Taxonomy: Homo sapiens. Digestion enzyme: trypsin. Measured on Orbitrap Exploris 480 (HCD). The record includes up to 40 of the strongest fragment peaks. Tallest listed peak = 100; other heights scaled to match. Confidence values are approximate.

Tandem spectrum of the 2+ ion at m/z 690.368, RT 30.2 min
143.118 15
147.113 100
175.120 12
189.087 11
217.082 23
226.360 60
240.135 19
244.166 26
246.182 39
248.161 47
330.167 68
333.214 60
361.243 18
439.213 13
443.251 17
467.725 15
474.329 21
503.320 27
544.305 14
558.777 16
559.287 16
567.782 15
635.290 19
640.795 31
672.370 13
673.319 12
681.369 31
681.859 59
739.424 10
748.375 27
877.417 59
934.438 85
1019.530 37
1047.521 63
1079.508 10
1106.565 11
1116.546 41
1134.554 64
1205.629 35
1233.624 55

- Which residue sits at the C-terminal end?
  Lysine (K).

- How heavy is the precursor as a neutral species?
  1378.721 Da, obtained as 2 × (m/z − 1.00728).

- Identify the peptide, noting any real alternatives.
  RSNYNLEGISVK
Posterior probability: 99%

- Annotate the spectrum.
  147.113 y1+; 934.438 b8+; 1134.554 b10+; 1047.521 b9+; 333.214 y3+; 877.417 b7+; 681.859 precursor-NH3++; 1233.624 b11+; 1116.546 b10-H2O+; 246.182 y2+; 1019.530 a9+; 1205.629 a11+; 681.369 precursor-H2O++; 503.320 y5+; 748.375 b6+; 635.290 b5+; 558.777 b10-H2O++; 467.725 b8++; 567.782 b10++; 439.213 b7++; 1106.565 a10+